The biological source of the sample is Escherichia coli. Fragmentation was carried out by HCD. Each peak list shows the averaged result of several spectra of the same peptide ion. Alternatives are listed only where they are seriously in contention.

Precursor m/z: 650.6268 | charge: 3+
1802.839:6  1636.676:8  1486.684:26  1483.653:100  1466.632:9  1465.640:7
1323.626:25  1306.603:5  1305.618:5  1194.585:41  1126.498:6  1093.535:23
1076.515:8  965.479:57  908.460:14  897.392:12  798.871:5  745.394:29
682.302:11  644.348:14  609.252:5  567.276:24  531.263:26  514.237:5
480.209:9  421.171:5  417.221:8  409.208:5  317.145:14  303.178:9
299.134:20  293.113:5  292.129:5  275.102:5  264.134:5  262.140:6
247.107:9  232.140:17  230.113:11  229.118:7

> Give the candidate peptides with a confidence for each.
M(ox)STQYETQGYTINNAGR
Conf.: 99%

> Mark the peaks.
y9 965.479
y11 1194.585
y7 745.394
y5 531.263
y13 1486.684
y12 1323.626
y10 1093.535
internal STQ-H2O 299.134
y2 232.140
y8 908.460
internal STQ 317.145
y6 644.348
internal TQ 230.113
y3 303.178
internal STQY 480.209
y4 417.221
y10-NH3 1076.515
y16 1802.839
internal QY 292.129
internal QYE 421.171
y12-NH3 1306.603
internal QY-CO 264.134
y14-H2O++ 798.871
internal YE 293.113
internal YE-H2O 275.102
y5-NH3 514.237
y12-H2O 1305.618

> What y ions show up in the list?
y2, y3, y4, y5, y6, y7, y8, y9, y10, y11, y12, y13 and y16.

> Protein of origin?
Hydrogenase-1 large chain (hyaB, P0ACD8), residues 1 to 17.